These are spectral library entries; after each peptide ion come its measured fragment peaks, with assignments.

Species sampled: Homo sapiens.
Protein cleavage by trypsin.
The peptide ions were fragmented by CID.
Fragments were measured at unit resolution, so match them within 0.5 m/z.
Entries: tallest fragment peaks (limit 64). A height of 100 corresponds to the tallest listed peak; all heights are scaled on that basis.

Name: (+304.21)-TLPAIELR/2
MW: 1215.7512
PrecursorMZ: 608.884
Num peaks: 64
175.23 5 y1
271.29 11 y2-NH3
279.28 17
288.34 74 y2
400.78 5
406.44 17 b1
451.46 22
452.43 5
501.56 6 b2-H2O
508.61 5
509.49 4
519.46 32 b2
538.38 7
549.54 5
551.68 8
552.64 7
573.49 8
574.55 5
580.41 12
581.46 6
587.05 16
587.95 8
594.22 9
595.14 6
597.43 7
600.22 47 parent-H2O++
602.20 7
622.67 5
637.90 6
644.51 5
661.26 23
666.91 5
668.50 5
679.60 4
687.60 28 b4
698.64 22 y6
703.47 8
709.19 4
740.85 26
744.79 7
745.93 9
775.45 6
776.59 4
800.69 28 b5
811.67 18 y7
901.73 6 a6
912.72 5 b6-NH3
929.76 100 b6
930.76 12 b6 13C
938.69 23
984.76 5
985.77 5
987.81 6
1042.89 15 b7
1044.00 4 b7 13C
1055.87 33
1056.84 47
1057.86 27
1058.88 10
1059.80 32
1060.88 32
1061.85 38
1062.84 28
1085.89 6
Probability correct: 99%

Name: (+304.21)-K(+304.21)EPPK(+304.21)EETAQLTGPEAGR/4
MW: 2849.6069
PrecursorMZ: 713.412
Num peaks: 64
303.29 6 y3
369.38 7 b1++
419.81 9
433.91 26 b2++
541.60 13
584.65 16
586.40 14 y6
587.43 8
618.55 24
627.27 5
641.92 15 b9+++
662.72 11 y16+++
669.21 6
675.29 10
681.87 21
684.72 47 b10+++
687.46 13 y7
688.93 10
692.82 16
693.63 4
694.48 6
697.92 14
699.41 5
701.89 5
702.67 8
704.26 6
705.03 7
722.60 11
749.84 7
756.11 13 b12+++
769.01 5
774.95 7
800.47 9 y8
801.63 6
850.08 16
866.63 7 b2
869.22 7
874.49 13
875.14 14
883.31 5
891.92 12
893.19 23 b17+++
894.06 13
896.22 4 y14++
897.88 100
899.03 95
899.94 91
909.04 6
929.64 4
962.53 5
985.16 5
993.35 47 y16++
994.21 6
999.56 5 y10
1026.78 4
1049.08 7
1057.95 6
1100.76 6 y11
1101.73 5 y11 13C
1266.92 6
1269.62 5
1270.51 4
1271.47 6
1272.53 6
Probability correct: 99%

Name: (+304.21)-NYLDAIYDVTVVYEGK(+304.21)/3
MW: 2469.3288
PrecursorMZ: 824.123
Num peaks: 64
372.18 2
388.39 3
451.39 24 y1
452.26 2 y1 13C
461.30 3
491.28 2
497.94 14 b6++
508.41 34 y2
509.43 7 y2 13C
523.52 5
561.35 2
562.42 3
579.66 13
580.44 16
636.61 13
637.41 18 y3
638.37 6 y3 13C
686.65 15 b9++
700.97 8
708.42 8
728.14 30 b10-H2O++
728.98 5
737.13 11 b10++
737.92 2
744.48 2
765.52 9
766.13 4
777.68 100 b11-H2O++
778.58 11
779.55 6
785.72 6
786.74 9 b11++ or y11-H2O++
800.51 18 y4
801.50 7 y4 13C
806.60 2
811.94 4
812.84 2
835.95 25 b12++
836.57 30
847.12 12
881.62 5
882.67 15
899.62 19 y5
900.66 7 y5 13C
917.80 17 b13++
918.53 5
925.87 2
942.67 4
946.69 3
974.59 2
982.29 10 b14++
994.67 6 b6
995.64 2 b6 13C
999.70 2
1011.25 30
1012.21 2
1045.54 4
1047.71 3
1157.74 3 b7
1158.74 7
1271.91 4
1272.83 3
1371.89 4 b9
1372.97 2 b9 13C
Probability correct: 99%

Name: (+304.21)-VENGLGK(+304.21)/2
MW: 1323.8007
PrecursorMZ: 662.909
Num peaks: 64
230.13 5
305.38 10
376.41 27 a1
388.35 7
404.42 59 b1
421.63 5
451.49 21 y1
508.42 48 y2
519.51 30
533.48 28 b2
565.52 16
621.56 13 y3
631.07 49
632.56 12
640.11 8
641.09 11
641.77 7
642.81 6
645.61 5
647.43 28 b3
654.38 100 parent-H2O++
655.07 9
678.56 26 y4
693.67 9
704.59 10 b4
760.76 14
775.54 5 y5-NH3
789.70 6 a5
791.65 5
792.71 31 y5
806.71 26
812.95 5
817.63 38 b5
830.93 9
847.78 4
874.80 14
875.83 8
892.70 5
903.77 23
913.84 6
916.04 5
916.93 5
921.72 58 y6
922.87 8 y6 13C
1020.84 8
1092.83 9
1093.93 4
1095.91 22
1146.94 10
1147.84 7
1149.86 7
1150.93 7
1151.90 9
1153.03 8
1163.94 63
1164.93 84
1165.96 31
1166.96 29
1167.99 52
1168.95 48
1169.93 81
1170.99 68
1193.92 5
1197.94 5
Probability correct: 99%

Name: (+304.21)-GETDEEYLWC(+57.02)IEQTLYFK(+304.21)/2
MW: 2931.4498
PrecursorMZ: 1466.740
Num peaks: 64
451.40 14 y1
598.49 40 y2
707.45 25 b4
761.54 41 y3
836.61 10 b5
874.73 22 y4
965.65 32 b6
975.71 21 y5
1021.12 8
1086.78 9 y6-NH3
1100.63 9 a7
1103.75 17 y6
1128.72 54 b7
1129.69 11 b7 13C
1169.70 7
1217.92 12
1232.95 33 y7
1240.75 9
1241.74 100 b8
1242.77 29 b8 13C
1309.09 7
1314.90 7
1345.93 25 y8
1378.15 8
1383.75 9
1390.78 8
1391.85 7
1400.13 79
1401.16 10
1405.29 13
1406.89 21
1410.00 7 b9-H2O
1412.93 10
1417.33 10
1421.32 8
1422.47 15
1427.89 54 b9
1428.89 12 b9 13C
1430.96 7
1433.79 9
1435.71 11
1441.11 8
1473.39 8
1488.92 9 y9-NH3
1496.98 7
1506.04 53 y9
1506.88 12 y9 13C
1528.09 10
1529.13 12
1587.93 22 b10
1588.93 7 b10 13C
1610.01 10
1610.92 9
1614.13 9
1653.96 7
1692.13 54 y10
1693.10 15 y10 13C
1700.97 20 b11
1702.23 10
1805.12 25 y11
1830.13 21 b12
1879.12 8
1958.24 24
1968.24 17 y12
Probability correct: 99%

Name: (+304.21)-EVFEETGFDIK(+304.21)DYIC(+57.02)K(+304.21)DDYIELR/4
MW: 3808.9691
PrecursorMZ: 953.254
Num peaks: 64
434.29 5 b1
451.33 7
680.53 5 b3
693.50 21 y5
694.44 5 y5 13C
808.60 13 y6
809.61 10
818.23 31 y14+++
864.65 6
886.75 16
896.76 31 y11++
905.61 6
921.40 5
923.58 5 y7
924.46 5
931.36 4
932.32 5
933.28 5
937.54 9
938.49 6
997.47 10
999.52 4
1001.62 25
1010.28 31 b12++
1028.46 4
1039.98 33 b18+++
1040.74 8
1078.64 4 b7-H2O
1091.65 4 b13++
1093.56 7
1094.53 9 b19+++
1096.99 12
1098.03 4
1126.26 9
1132.21 8 b20+++
1142.53 5
1147.39 5
1148.89 7
1149.71 5
1169.37 11 b21-H2O+++ or b21-NH3+++
1170.48 8
1174.27 5
1175.30 29 b21+++
1193.57 8
1194.29 8
1195.05 5
1211.61 17
1212.74 16
1213.58 9
1217.51 100
1218.49 42
1219.15 49 b15-H2O++
1219.85 19
1220.94 4
1226.70 7
1227.58 6
1228.52 4
1358.00 4 y16++
1358.78 13 b9
1359.78 5 b9 13C
1386.56 5 y17++
1421.91 5
1479.27 6
1745.63 5
Probability correct: 99%